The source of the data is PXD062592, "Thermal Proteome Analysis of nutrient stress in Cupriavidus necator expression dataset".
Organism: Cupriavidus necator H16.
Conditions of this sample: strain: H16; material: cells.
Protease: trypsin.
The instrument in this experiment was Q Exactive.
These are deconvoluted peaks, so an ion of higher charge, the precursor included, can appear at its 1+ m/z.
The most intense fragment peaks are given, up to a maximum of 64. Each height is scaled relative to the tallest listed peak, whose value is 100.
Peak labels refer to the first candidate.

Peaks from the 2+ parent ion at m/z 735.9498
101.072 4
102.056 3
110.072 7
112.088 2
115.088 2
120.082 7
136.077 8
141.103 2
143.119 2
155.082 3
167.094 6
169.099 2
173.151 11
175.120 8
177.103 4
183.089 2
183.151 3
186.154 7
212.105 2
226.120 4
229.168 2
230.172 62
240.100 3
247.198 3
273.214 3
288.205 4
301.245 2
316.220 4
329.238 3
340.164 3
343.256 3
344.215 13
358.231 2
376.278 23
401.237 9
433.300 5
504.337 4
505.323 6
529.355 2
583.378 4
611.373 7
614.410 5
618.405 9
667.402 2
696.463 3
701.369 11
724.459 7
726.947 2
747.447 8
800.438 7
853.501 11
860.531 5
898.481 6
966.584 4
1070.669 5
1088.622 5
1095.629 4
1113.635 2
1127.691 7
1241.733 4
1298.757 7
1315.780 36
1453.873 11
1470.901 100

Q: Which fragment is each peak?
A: E immonium = 102.056, whole tag = 230.172, a1 = 316.220, b1 = 344.215, y1 = 376.278, b2 = 401.237, y2 = 505.323, a4 = 583.378, b4 = 611.373, y3 = 618.405, a5 = 696.463, b5 = 724.459, prec-H2O(2+) = 726.947, y4 = 747.447, b6 = 853.501, y5 = 860.531, b7 = 966.584, y7 = 1070.669, b8 = 1095.629, y8 = 1127.691, prec = 1470.901

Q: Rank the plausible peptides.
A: [TMT6plex]-NGPLLELEK[TMT6plex]
Confidence in the match: 99%

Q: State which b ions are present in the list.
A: b1, b2, b4, b5, b6, b7 and b8.

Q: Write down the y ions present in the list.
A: y1, y2, y3, y4, y5, y7 and y8.

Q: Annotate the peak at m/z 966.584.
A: m/z 966.584 is identified as b7, representing the first 7 residues (NGPLLEL), charge 1+.